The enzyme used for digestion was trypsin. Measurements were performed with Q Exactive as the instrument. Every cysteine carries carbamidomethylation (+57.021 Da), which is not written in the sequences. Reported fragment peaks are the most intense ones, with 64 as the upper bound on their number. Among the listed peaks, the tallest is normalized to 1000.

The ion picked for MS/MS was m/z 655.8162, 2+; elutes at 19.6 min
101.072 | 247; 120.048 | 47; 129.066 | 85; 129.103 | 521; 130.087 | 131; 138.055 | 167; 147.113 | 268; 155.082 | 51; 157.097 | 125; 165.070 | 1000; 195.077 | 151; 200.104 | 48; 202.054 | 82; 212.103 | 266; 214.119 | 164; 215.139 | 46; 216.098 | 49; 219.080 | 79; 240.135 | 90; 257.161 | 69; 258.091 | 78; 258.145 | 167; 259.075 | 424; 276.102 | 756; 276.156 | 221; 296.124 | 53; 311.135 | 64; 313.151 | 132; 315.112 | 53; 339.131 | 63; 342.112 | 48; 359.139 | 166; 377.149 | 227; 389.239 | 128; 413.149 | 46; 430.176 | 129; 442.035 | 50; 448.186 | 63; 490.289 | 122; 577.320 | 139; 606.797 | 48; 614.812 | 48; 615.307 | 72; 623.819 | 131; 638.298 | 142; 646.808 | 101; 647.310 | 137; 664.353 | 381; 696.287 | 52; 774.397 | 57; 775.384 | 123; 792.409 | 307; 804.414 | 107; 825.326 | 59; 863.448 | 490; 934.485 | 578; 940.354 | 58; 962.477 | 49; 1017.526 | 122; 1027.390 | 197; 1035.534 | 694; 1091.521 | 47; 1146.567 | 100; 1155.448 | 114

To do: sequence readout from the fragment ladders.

Charge 2+ and m/z 655.8162 put the neutral mass of the precursor at 1309.618 Da.

y series (read from the C-terminus; start 19.018, water plus a proton):
y1 147.113: +128.095 = K
y2 276.156: +129.043 = E
y3 389.239: +113.083 = L/I
y4 490.289: +101.050 = T
y5 577.320: +87.031 = S
y6 664.353: +87.033 = S
y7 792.409: +128.056 = Q
y8 863.448: +71.039 = A
y9 934.485: +71.037 = A
y10 1035.534: +101.049 = T
Remainder from the last y ion to MH+: 275.09 = maybe M(+15.99) + Q; order not shown

Start at 1.007 (a proton) and follow the b series from the N-terminus:
b2 276.102: +275.095 = maybe M(+15.99) + Q; order not shown
b3 377.149: +101.047 = T
b4 448.186: +71.037 = A

Putting the steps together: (275.095 Da)TAAQSSTLEK. This is not a full sequence. Leu and Ile weigh the same, so both are written L.

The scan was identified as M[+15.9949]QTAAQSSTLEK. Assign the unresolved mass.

The gap of 275.095 is M[+15.9949]Q, calculated 275.094.
Calculated mass 1309.618 Da; observed 1309.618 Da.

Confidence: almost certain, 99%
Explained peaks: 276.102: b2, 1035.534: y10, 934.485: y9, 129.103: y1-H2O, 863.448: y8, 259.075: b2-NH3, 664.353: y6, 792.409: y7, 147.113: y1, 212.103: b2-CH4SO, 101.072: immonium Q, 377.149: b3, 276.156: y2, 258.145: y2-H2O, 359.139: b3-H2O, 577.320: y5, 647.310: precursor-NH3^2+, 313.151: b3-CH4SO, 623.819: precursor-CH4SO^2+, 130.087: y1-NH3, 430.176: b4-H2O, 389.239: y3, 775.384: y7-NH3, 490.289: y4, 1017.526: y10-H2O, 646.808: precursor-H2O^2+, 1146.567: y11-NH3, 258.091: b2-H2O, 448.186: b4, 774.397: y7-H2O, 216.098: int(QS), 200.104: int(AQ), 120.048: a1, 215.139: int(TL)